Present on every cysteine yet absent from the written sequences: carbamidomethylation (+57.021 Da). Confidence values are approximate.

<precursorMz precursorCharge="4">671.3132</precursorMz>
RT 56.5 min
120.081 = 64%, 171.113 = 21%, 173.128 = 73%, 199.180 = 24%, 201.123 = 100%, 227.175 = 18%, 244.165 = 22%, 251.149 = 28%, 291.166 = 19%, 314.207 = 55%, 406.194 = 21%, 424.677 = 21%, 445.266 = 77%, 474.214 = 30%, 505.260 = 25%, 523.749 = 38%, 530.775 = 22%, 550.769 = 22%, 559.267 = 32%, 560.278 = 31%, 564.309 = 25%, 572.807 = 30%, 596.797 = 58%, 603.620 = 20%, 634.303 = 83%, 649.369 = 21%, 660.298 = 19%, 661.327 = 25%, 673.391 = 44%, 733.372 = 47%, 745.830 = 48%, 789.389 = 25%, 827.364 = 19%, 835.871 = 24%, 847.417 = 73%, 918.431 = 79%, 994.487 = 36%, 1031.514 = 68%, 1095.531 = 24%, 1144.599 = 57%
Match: LHDEDHTVVASN(deam)NGPTFNVEVDGSK [0.65] or LHDEDHTVVASNN(deam)GPTFNVEVDGSK [0.30]
Protein: Propionyl-CoA carboxylase alpha chain, mitochondrial (Pcca, P14882) | Protein positions: 574-598 | Neutral mass: 2681.224 Da
Fragment annotation (top candidate): 201.123 int TV, 634.303 y6, 847.417 y8, 173.128 int TV-CO, 120.081 Imm-F, 596.797 y11(2+), 745.830 b14(2+), 733.372 y7, 523.749 b9(2+), 994.487 y9, 559.267 b10(2+), 474.214 b8(2+), 251.149 b2, 505.260 y5, 1095.531 y10, 835.871 b16-H2O(2+), 424.677 b7(2+), 171.113 int VA, 406.194 y4, 660.298 b12(2+), 291.166 y3

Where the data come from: Taxon: Rattus norvegicus. Experimental condition: strain: Sprague-Dawley; material: primary hippocampal neurons; extract: streptavidin pull-down of biotinylated proteins. The digesting enzyme was trypsin. Fragmented by HCD.